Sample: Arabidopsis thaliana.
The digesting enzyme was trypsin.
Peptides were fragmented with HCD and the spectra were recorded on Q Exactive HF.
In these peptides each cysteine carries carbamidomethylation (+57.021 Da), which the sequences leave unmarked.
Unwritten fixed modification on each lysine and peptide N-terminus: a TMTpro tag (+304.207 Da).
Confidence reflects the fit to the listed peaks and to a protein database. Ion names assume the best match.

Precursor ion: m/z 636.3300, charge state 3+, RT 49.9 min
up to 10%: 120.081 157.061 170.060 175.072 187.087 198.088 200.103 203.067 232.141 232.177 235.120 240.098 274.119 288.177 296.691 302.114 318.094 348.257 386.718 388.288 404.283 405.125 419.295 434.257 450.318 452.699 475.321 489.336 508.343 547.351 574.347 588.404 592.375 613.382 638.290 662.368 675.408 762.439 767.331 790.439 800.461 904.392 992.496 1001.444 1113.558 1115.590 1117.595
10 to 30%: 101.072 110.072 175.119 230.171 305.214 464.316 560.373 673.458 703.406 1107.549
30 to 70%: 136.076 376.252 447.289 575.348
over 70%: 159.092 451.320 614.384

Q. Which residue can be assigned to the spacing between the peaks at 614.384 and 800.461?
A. A difference of 186.077 is observed; it matches tryptophan (W), residue mass 186.079.

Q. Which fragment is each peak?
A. y1 451.320 | y2 614.384 | y3 800.461 | b1 376.252 | b2 447.289 | b3 575.348 | b4 703.406 | b5 790.439 | b7 992.496 | a1 348.257 | a2 419.295 | a3 547.351 | a4 675.408 | a5 762.439 | internal-SS-18 157.061 | internal-SS 175.072 | internal-AQ 200.103 | internal-SD 203.067 | internal-DW-28 274.119 | internal-DW 302.114 | internal-SDD 318.094 | internal-SSDD 405.125 | imm. Q 101.072 | imm. Y 136.076 | imm. W 159.092 | tag ion 305.214

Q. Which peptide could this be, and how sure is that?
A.
1. AAQQSSDDWYK (prob. 99%)

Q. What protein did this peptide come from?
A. Membrane-associated protein VIPP1, chloroplastic (VIPP1, O80796), residues 134 to 144; number of other genes with the same peptide: 3.

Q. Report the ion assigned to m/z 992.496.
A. The peak at m/z 992.496 is b7: the first 7 residues (AAQQSSD), charge 1+.